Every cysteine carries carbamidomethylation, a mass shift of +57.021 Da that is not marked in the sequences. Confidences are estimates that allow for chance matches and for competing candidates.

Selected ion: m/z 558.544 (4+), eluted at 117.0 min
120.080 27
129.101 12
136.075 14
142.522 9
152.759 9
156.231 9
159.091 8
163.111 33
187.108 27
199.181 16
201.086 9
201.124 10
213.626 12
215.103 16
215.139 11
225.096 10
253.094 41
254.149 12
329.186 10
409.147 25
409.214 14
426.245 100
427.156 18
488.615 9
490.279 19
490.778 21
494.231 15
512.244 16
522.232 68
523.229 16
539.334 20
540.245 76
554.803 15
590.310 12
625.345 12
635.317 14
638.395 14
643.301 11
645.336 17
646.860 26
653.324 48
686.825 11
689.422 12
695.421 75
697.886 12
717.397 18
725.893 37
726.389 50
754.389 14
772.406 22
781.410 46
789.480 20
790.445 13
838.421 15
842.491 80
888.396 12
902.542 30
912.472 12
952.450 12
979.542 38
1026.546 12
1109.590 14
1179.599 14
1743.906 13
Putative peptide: DHSSLLQGTLAEHFGVLPGPR (very high, 99%)
PTMs: none
Elemental formula: C99H155N29O30
Bonds covered: 15 of 20
Organism: Homo sapiens
Neutral mass: 2230.147 Da
Order not shown by the fragments: D1-H2, P18-R21
Peak identities:
120.080 27 immonium F
129.101 12 none
136.075 14 none
142.522 9 none
152.759 9 none
156.231 9 none
159.091 8 none
163.111 33 none
187.108 27 none
199.181 16 none
201.086 9 internal AE
201.124 10 internal SL
213.626 12 y4 2+
215.103 16 none
215.139 11 internal TL
225.096 10 a2
253.094 41 b2
254.149 12 none
329.186 10 none
409.147 25 b4-H2O
409.214 14 y4-NH3
426.245 100 y4
427.156 18 b4
488.615 9 none
490.279 19 y9 2+
490.778 21 y9 2+ isotope
494.231 15 none
512.244 16 a5
522.232 68 b5-H2O
523.229 16 none
539.334 20 y5
540.245 76 b5
554.803 15 y10 2+
590.310 12 y11 2+
625.345 12 none
635.317 14 b6-H2O
638.395 14 y6
643.301 11 none
645.336 17 none
646.860 26 y12 2+
653.324 48 b6
686.825 11 b13-NH3 2+
689.422 12 none
695.421 75 y7
697.886 12 none
717.397 18 none
725.893 37 y14 2+
726.389 50 y14 2+ isotope
754.389 14 none
772.406 22 none
781.410 46 y15-NH3 2+
789.480 20 none
790.445 13 none
838.421 15 b8
842.491 80 y8
888.396 12 none
902.542 30 none
912.472 12 none
952.450 12 none
979.542 38 y9
1026.546 12 none
1109.590 14 none
1179.599 14 none
1743.906 13 none

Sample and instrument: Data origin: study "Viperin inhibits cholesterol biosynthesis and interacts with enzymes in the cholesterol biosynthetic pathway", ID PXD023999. Material from Homo sapiens was analysed. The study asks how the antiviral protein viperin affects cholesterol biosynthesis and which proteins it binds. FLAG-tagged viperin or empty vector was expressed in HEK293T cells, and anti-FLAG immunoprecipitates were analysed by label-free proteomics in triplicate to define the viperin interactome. Sample details: strain: HEK293T; material: cells; genotype: 3x-FLAG empty vector; treatment: anti-FLAG pull-down; extract: anti-FLAG immunoprecipitation. The peptides result from digestion with trypsin. Instrument: Orbitrap Fusion; fragmentation: HCD.